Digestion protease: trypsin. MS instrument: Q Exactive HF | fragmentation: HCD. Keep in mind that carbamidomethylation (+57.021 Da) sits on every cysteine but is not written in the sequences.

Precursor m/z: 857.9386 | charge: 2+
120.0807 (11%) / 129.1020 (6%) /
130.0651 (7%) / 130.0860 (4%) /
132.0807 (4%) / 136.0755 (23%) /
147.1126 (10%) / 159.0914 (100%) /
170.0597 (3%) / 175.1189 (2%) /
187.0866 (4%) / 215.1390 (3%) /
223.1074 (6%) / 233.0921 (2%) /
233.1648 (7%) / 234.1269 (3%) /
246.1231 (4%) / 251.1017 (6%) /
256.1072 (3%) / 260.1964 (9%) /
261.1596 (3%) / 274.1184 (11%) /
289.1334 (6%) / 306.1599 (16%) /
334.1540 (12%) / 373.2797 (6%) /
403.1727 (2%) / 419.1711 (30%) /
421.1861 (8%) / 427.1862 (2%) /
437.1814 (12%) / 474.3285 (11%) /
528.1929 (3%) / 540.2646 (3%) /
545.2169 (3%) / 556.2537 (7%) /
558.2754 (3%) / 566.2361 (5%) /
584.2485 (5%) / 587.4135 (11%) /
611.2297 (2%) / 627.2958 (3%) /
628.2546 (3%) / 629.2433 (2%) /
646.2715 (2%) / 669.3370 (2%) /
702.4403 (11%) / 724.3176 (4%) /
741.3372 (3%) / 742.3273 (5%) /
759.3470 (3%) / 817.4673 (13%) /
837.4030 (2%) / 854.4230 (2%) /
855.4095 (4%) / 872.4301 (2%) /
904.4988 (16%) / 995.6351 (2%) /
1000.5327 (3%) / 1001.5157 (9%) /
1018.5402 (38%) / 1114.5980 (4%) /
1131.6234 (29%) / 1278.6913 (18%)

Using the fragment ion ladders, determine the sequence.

Converting the precursor at m/z 857.9386 (2+) to neutral mass gives 1713.863 Da.

Reading from the C-terminal end, the y series starts at water plus a proton (19.018):
y1 147.1126: +128.0948 = K
y2 260.1964: +113.0838 = L/I
y3 373.2797: +113.0833 = L/I
y4 474.3285: +101.0488 = T
y5 587.4135: +113.0850 = L/I
y6 702.4403: +115.0268 = D
y7 817.4673: +115.0270 = a mass that would fit D
y8 904.4988: +87.0315 = S
y9 1018.5402: +114.0414 = N
y10 1131.6234: +113.0832 = L/I
y11 1278.6913: +147.0679 = F
Remainder from the last y ion to MH+: 436.18 = an unread stretch

The b ions, taken from the N-terminus, build up from a proton (1.007):
b2 251.1017: +250.0944 = a gap consistent with S + Y
b3 437.1814: +186.0797 = W
b4 584.2485: +147.0671 = F

Combined: (250.0944 Da)WFLNS(115.0270 Da)DLTLLK. These steps give only the mass of each gap. L = Leu or Ile.

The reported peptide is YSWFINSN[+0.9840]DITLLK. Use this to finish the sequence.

Gap 250.0944 -> YS (250.095)
Gap 115.0270 -> N[+0.9840] (115.027)
Its calculated mass is 1713.861 Da, and the precursor gives 1713.863.

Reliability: 99%
Peak annotations: [(120.0807, "immonium F"), (129.1020, "y1-H2O"), (130.0860, "y1-NH3"), (136.0755, "immonium Y"), (147.1126, "y1"), (159.0914, "immonium W"), (215.1390, "internal IT"), (223.1074, "a2"), (233.0921, "b2-H2O"), (233.1648, "internal FI-CO"), (246.1231, "internal SW-CO"), (251.1017, "b2"), (256.1072, "internal SW-H2O"), (260.1964, "y2"), (261.1596, "internal FI"), (274.1184, "internal SW"), (306.1599, "internal WF-CO"), (334.1540, "internal WF"), (373.2797, "y3"), (403.1727, "internal SWF-H2O"), (419.1711, "b3-H2O"), (421.1861, "internal SWF"), (437.1814, "b3"), (474.3285, "y4"), (556.2537, "a4"), (566.2361, "b4-H2O"), (584.2485, "b4"), (587.4135, "y5"), (702.4403, "y6"), (817.4673, "y7"), (904.4988, "y8"), (1000.5327, "y9-H2O"), (1001.5157, "y9-NH3"), (1018.5402, "y9"), (1114.5980, "y10-NH3"), (1131.6234, "y10"), (1278.6913, "y11")]